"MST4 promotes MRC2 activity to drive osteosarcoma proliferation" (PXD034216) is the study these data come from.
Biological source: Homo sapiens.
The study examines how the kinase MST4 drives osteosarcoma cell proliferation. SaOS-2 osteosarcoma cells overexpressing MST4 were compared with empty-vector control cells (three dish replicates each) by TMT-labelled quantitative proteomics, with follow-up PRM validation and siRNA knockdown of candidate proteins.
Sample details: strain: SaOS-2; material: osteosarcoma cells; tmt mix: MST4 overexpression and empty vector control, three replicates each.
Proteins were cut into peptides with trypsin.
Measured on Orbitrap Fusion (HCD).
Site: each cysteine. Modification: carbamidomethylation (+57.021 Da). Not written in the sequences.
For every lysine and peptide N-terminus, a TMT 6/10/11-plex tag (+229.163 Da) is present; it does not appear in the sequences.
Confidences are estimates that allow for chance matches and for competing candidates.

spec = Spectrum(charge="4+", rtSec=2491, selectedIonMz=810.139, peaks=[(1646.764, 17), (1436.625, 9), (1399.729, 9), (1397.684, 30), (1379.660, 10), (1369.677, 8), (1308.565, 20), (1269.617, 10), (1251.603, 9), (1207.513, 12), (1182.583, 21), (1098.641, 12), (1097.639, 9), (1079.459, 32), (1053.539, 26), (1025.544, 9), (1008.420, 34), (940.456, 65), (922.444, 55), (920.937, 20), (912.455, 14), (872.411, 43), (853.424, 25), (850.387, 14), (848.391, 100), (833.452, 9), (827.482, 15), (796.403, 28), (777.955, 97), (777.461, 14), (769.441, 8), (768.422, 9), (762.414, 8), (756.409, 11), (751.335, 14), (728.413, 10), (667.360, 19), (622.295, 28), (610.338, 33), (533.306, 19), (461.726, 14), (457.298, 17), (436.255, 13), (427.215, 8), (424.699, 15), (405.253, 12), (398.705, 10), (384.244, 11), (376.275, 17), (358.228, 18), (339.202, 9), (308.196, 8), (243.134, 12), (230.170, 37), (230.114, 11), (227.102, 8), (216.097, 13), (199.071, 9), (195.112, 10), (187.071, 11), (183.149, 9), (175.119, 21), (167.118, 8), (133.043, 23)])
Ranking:
* PGPEGEGSLESQPPPLQTQACPESSCLR - high, 99%
PTMs: only the fixed ones; Theoretical neutral mass: 3236.5281 Da; Explained intensity: 73%; Backbone bonds with an ion: 21 of 27; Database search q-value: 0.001; Protein match: Protein HEXIM1 (HEXIM1, O94992); Organism: Homo sapiens; Precursor neutral mass: 3236.527 Da; Stretches of unproven order: P1-G2, P3-E4, P15-L16, S24-L27
Annotated peaks: 133.04 Imm-C(cam); 167.12 int. PP-CO; 175.12 y1; 187.07 int. EG; 195.11 int. PP; 216.10 int. SQ; 227.10 int. PE; 230.11 int. QT; 230.17 tag ion; 243.13 int. LE; 308.20 int. PPL; 339.20 int. PLQ; 384.24 b2; 424.70 y7^2; 436.26 int. PPLQ; 533.31 int. PPPLQ; 610.34 b4; 622.30 y5; 667.36 b5; 751.34 y6; 796.40 b6; 848.39 y7; 853.42 b7; 872.41 y15^2; 912.46 a8; 920.94 y16^2; 922.44 b8-H2O; 940.46 b8; 1008.42 y8; 1025.54 a9; 1053.54 b9; 1079.46 y9; 1182.58 b10; 1207.51 y10; 1251.60 b11-H2O; 1269.62 b11; 1308.57 y11; 1369.68 a12; 1379.66 b12-H2O; 1397.68 b12; 1436.63 y12; 1646.76 y14